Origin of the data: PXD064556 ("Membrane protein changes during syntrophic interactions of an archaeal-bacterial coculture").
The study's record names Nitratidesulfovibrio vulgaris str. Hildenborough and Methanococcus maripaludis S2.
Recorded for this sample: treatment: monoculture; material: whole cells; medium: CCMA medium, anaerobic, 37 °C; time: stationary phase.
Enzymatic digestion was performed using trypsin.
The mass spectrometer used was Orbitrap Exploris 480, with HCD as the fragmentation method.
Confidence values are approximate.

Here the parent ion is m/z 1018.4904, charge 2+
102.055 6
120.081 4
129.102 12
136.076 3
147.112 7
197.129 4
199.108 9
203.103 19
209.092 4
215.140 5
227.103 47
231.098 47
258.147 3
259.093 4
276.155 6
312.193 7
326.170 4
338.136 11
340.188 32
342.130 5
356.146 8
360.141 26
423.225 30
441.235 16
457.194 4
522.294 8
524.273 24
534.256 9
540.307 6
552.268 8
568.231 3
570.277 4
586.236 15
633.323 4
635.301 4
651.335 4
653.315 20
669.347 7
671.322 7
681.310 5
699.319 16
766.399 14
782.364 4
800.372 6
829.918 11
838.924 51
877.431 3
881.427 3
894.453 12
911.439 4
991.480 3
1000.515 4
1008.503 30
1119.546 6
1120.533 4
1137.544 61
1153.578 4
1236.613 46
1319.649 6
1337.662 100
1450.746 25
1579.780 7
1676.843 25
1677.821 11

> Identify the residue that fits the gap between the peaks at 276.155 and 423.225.
The gap amounts to 147.070; the matching residue is phenylalanine (F) at residue mass 147.068.

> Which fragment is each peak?
1337.662 is y11, 1137.544 is y9, 838.924 is y14++, 231.098 is b2, 227.103 is internal EP, 1236.613 is y10, 340.188 is internal PEI, 423.225 is y3, 1008.503 is y8, 360.141 is b3, 1450.746 is y12, 1676.843 is y14, 524.273 is y4, 653.315 is y5, 203.103 is a2, 699.319 is b6, 441.235 is internal PEIT, 586.236 is b5, 766.399 is y6, 894.453 is y7, 129.102 is y1-H2O, 829.918 is y14-H2O++, 338.136 is internal EEP-H2O, 199.108 is internal EP-CO, 356.146 is internal EEP, 669.347 is internal PEITVE, 1579.780 is y13, 671.322 is a6, 147.112 is y1, 276.155 is y2, 102.055 is imm(E), 800.372 is b7, 1319.649 is y11-H2O, 540.307 is internal PEITV, 342.130 is b3-H2O, 681.310 is b6-H2O, 215.140 is internal IT, 457.194 is b4, 209.092 is internal EP-H2O, 259.093 is internal EE, 197.129 is internal IT-H2O, 120.081 is imm(F), 782.364 is b7-H2O, 635.301 is y5-H2O, 258.147 is y2-H2O, 877.431 is y7-NH3, 568.231 is b5-H2O, 881.427 is b8-H2O, 991.480 is y8-NH3

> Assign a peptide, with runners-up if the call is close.
TEEPEITVENQLETFEK
Estimated confidence: 0.99
Not ruled out: none close